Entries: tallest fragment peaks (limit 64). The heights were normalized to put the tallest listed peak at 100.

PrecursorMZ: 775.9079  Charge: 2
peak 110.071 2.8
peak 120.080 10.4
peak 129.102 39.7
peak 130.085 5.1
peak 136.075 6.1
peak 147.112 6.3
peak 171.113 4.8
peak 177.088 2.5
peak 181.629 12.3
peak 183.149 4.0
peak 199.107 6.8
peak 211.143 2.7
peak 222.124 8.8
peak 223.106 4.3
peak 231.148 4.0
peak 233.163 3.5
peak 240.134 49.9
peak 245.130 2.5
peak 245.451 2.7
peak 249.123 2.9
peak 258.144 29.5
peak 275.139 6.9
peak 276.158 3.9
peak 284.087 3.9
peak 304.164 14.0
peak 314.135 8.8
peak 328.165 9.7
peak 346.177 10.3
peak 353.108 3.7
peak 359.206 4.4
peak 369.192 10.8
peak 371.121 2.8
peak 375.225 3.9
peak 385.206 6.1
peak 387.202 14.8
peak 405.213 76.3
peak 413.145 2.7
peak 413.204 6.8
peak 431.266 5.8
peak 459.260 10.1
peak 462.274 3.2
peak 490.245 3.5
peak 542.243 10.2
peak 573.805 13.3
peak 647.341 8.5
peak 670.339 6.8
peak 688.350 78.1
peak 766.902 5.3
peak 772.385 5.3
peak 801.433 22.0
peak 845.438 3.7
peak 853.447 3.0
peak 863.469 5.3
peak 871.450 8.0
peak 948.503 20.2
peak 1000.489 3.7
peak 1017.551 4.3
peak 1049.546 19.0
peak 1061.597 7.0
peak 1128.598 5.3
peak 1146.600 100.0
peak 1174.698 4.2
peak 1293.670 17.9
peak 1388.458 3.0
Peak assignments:
120.080	imm F
129.102	y1-H2O
130.085	y1-NH3
147.112	y1
171.113	int(PT-CO)
183.149	int(LP-CO)
199.107	int(PT)
211.143	int(LP)
240.134	b2-H2O
245.130	int(FP)
249.123	int(TF)
258.144	b2
276.158	y2
314.135	int(PTD)
328.165	int(FPT-H2O)
346.177	int(FPT)
375.225	y3
387.202	b3-H2O
405.213	b3
413.204	int(PTDV)
459.260	int(PTFL)
490.245	y4
542.243	int(PTDVE)
573.805	y10 2+
647.341	y11 2+
670.339	y6-H2O
688.350	y6
766.902	parent-H2O 2+
801.433	y7
863.469	b7
948.503	y8
1049.546	y9
1128.598	y10-H2O
1146.600	y10
1293.670	y11
Likeliest peptide: EKFPTFLPTDVEK
Confidence: 99%
PTMs: none
Chemical formula: C73H111N15O22
Theoretical neutral mass: 1549.8028 Da
Intensity explained: 80%
Cleavages seen: 10 of 12
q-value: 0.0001
Measured neutral mass: 1549.801 Da
Order not fixed by the main ion series: E1-K2, P8-T9

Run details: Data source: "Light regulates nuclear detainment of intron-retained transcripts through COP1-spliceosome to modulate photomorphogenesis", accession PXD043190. The sample under study is from Arabidopsis thaliana. Conditions of this sample: genotype: DCS3 overexpression (HA tag); treatment: immunoprecipitation bait DCS3 (HA tag). enzyme=trypsin. Instrument: Orbitrap Fusion (fragmentation by HCD).